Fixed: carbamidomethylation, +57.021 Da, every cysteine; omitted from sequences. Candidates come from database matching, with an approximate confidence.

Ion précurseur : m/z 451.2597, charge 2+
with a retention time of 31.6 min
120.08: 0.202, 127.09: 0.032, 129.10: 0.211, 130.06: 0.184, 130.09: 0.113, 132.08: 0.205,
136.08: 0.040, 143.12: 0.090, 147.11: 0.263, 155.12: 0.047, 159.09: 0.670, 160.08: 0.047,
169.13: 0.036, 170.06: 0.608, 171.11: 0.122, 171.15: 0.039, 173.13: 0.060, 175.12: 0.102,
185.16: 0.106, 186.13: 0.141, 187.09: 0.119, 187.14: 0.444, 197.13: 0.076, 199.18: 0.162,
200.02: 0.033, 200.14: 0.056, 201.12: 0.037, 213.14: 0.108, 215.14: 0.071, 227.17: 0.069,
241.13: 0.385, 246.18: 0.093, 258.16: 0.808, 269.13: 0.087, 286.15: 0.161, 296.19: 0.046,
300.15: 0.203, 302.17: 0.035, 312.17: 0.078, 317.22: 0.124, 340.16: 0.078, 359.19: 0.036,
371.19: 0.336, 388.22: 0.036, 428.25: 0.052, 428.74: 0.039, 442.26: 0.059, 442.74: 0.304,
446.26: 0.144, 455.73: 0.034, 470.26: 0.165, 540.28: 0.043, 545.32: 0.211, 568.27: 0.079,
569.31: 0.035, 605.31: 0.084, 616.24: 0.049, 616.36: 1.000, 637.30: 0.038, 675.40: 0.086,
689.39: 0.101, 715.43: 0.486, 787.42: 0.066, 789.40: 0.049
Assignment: WVAVEAVK (prob. 99%)
Modifications: none; Calculated monoisotopic mass: 900.5069 Da; Error: -2.3 ppm; Bonds covered: 7 of 7; Protein match: Piwi domain-containing protein (CELE_Y104H12D.2, Q9N5A2); Position in protein: 159-166
Fragment annotation:
120.08: 0.202 none, 127.09: 0.032 none, 129.10: 0.211 y1-H2O+, 130.06: 0.184 none, 130.09: 0.113 y1-NH3+, 132.08: 0.205 none,
136.08: 0.040 none, 143.12: 0.090 internal-VA-CO, 147.11: 0.263 y1+, 155.12: 0.047 none, 159.09: 0.670 immonium W, 160.08: 0.047 none,
169.13: 0.036 none, 170.06: 0.608 none, 171.11: 0.122 internal-VA, 171.15: 0.039 none, 173.13: 0.060 none, 175.12: 0.102 none,
185.16: 0.106 none, 186.13: 0.141 none, 187.09: 0.119 none, 187.14: 0.444 none, 197.13: 0.076 none, 199.18: 0.162 none,
200.02: 0.033 none, 200.14: 0.056 none, 201.12: 0.037 none, 213.14: 0.108 none, 215.14: 0.071 none, 227.17: 0.069 none,
241.13: 0.385 none, 246.18: 0.093 y2+, 258.16: 0.808 a2+, 269.13: 0.087 none, 286.15: 0.161 b2+, 296.19: 0.046 none,
300.15: 0.203 internal-AVE, 302.17: 0.035 none, 312.17: 0.078 none, 317.22: 0.124 y3+, 340.16: 0.078 none, 359.19: 0.036 none,
371.19: 0.336 internal-AVEA, 388.22: 0.036 none, 428.25: 0.052 y4-H2O+, 428.74: 0.039 none, 442.26: 0.059 none, 442.74: 0.304 precursor-NH3++,
446.26: 0.144 y4+, 455.73: 0.034 none, 470.26: 0.165 none, 540.28: 0.043 none, 545.32: 0.211 y5+, 568.27: 0.079 none,
569.31: 0.035 none, 605.31: 0.084 none, 616.24: 0.049 none, 616.36: 1.000 y6+, 637.30: 0.038 none, 675.40: 0.086 none,
689.39: 0.101 none, 715.43: 0.486 y7+, 787.42: 0.066 none, 789.40: 0.049 none

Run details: The sample originates from Caenorhabditis elegans. Sample conditions: material: embryos; treatment: heat stress (26 °C); extract: GFP-Trap immunoprecipitation. The peptides result from digestion with trypsin. The fragmentation method was HCD, and the measurements were made on Orbitrap Exploris 480.